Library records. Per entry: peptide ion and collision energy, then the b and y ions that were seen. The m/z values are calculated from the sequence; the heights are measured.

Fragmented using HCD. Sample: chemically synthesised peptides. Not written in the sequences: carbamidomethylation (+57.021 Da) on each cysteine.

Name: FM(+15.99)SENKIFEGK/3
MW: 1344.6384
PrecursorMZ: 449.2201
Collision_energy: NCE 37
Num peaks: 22
147.113 21 y1
204.134 100 y2
240.626 1 y4++
295.111 18 b2
333.177 26 y3
361.216 1 y6++
382.143 4 b3
418.237 3 y7++
433.707 1 b7++
480.245 60 y4
482.759 1 y8++
511.186 2 b4
526.275 6 y9++
593.329 24 y5
599.792 1 y10++
625.229 1 b5
721.424 6 y6
753.324 1 b6
835.467 6 y7
866.408 1 b7
964.510 2 y8
1051.542 1 y9

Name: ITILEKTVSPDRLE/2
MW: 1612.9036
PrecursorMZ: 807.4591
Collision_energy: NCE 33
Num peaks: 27
148.060 2 y1
215.139 54 b2
328.223 34 b3
417.246 31 y3
441.307 14 b4
522.788 14 y9++
532.273 2 y4
570.350 8 b5
587.309 7 y10++
629.325 34 y5
643.851 17 y11++
677.390 5 b12++
698.445 3 b6
700.393 19 y12++
716.357 64 y6
733.932 4 b13++
750.917 18 y13++
799.492 11 b7
815.426 47 y7
916.473 100 y8
985.593 3 b9
1044.568 59 y9
1173.611 53 y10
1197.672 1 b11
1286.695 31 y11
1399.779 8 y12
1500.827 2 y13

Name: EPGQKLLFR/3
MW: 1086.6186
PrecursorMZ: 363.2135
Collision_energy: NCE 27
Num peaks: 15
161.597 1 y2++
175.119 22 y1
218.139 3 y3++
227.103 1 b2
274.681 1 y4++
322.187 100 y2
338.729 14 y5++
402.758 1 y6++
431.269 36 y7++
435.271 96 y3
479.795 6 y8++
548.355 35 y4
676.450 14 y5
804.509 1 y6
861.531 1 y7

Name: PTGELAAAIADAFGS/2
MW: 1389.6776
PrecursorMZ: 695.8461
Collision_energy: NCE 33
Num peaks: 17
106.050 7 y1
163.071 15 y2
199.108 7 b2
256.129 5 b3
310.140 19 y3
381.177 4 y4
385.172 31 b4
498.256 20 b5
567.241 5 y6
569.293 31 b6
640.330 46 b7
680.325 4 y7
711.367 100 b8
824.451 29 b9
895.488 8 b10
1010.515 33 b11
1081.552 13 b12

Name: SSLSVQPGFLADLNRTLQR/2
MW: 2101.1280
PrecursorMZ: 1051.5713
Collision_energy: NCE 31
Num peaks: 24
175.071 2 b2
175.119 62 y1
288.155 12 b3
303.178 6 y2
375.187 33 b4
416.262 7 y3
474.256 12 b5
517.309 12 y4
600.346 3 y10++
602.314 30 b6
673.410 6 y5
702.391 2 y12++
750.918 43 y13++
814.947 16 y14++
864.481 4 y15++
900.537 100 y7
903.457 6 b9
907.997 3 y16++
964.539 4 y17++
1015.564 3 y8
1016.541 6 b10
1087.578 3 b11
1202.605 12 b12
1500.828 10 y13

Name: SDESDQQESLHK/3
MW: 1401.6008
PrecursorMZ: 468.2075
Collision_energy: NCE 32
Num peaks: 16
147.113 53 y1
203.066 100 b2
284.172 64 y2
332.109 23 b3
397.256 11 y3
435.227 10 y7++
484.288 54 y4
492.741 21 y8++
536.257 64 y9++
600.778 15 y10++
613.330 57 y5
658.292 14 y11++
741.389 38 y6
869.448 13 y7
984.474 14 y8
1071.506 17 y9

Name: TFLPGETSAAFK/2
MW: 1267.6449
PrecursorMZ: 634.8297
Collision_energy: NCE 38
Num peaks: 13
147.113 46 y1
249.123 100 b2
294.181 16 y2
365.218 14 y3
436.255 11 y4
454.230 27 y9++
523.287 12 y5
584.306 5 y11++
624.335 14 y6
753.378 7 y7
810.399 32 y8
907.452 56 y9
1020.536 8 y10

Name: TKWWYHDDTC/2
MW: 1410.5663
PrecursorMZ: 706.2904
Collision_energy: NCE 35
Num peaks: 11
179.048 80 y1
230.150 65 b2
280.096 32 y2
416.229 36 b3
510.150 3 y4
647.209 100 y5
765.372 4 b5
810.272 36 y6
996.352 17 y7
1132.485 3 b8
1182.431 17 y8